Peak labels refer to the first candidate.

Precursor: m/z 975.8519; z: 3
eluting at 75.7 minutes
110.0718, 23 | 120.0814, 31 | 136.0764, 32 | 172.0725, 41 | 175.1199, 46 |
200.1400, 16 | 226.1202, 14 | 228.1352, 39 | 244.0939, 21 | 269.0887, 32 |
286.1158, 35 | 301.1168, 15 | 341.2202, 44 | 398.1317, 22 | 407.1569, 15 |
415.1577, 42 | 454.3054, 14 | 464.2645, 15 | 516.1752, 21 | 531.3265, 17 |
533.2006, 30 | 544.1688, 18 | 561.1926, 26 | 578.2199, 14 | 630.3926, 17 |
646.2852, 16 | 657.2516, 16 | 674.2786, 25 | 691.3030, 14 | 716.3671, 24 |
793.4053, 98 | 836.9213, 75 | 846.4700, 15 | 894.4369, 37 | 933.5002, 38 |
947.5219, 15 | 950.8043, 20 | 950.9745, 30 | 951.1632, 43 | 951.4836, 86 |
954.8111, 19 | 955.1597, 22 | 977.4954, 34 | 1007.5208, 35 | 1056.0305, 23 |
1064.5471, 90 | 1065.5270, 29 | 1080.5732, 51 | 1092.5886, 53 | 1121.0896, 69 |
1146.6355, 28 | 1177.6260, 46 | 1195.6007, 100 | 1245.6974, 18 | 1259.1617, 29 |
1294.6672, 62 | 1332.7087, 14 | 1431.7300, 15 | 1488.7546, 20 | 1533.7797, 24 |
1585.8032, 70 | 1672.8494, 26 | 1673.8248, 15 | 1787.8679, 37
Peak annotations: 175.1199 y1 +R; 464.2645 y4 +AFA; 1092.5886 y10; 1533.7797 y14; 341.2202 b3 +VLQ; 1146.6355 b11; 1245.6974 b12 +V; 110.0718 Imm-H; 120.0814 Imm-F
Leading candidate: VLQGHIALDQAVFPENTPGFVLDAFAR
Probability correct: 0.90
Modifications: none; Formula: C135H205N35O38; Precursor mass error: +5.3 ppm; Bond coverage: 7 of 26; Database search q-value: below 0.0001

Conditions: Peptides were generated by digestion with trypsin. Fragmentation was done with HCD.